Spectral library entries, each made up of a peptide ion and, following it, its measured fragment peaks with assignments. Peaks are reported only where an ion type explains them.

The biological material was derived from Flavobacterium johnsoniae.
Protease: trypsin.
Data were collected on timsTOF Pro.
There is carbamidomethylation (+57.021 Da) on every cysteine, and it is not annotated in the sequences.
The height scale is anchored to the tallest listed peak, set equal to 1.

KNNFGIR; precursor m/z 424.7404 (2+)
```
(720.378 1.000) "y6"
(703.351 0.209) "y6-NH3"
(606.336 0.386) "y5"
(544.255 0.022) "b5-NH3"
(492.293 0.193) "y4"
(475.269 0.020) "y4-NH3"
(433.184 0.040) "internal NNFG"
(415.735 0.025) "prec-H2O(2+)"
(345.224 0.052) "y3"
(339.179 0.039) "b3-H2O"
(328.194 0.022) "y3-NH3"
```
Assignment confidence: very strong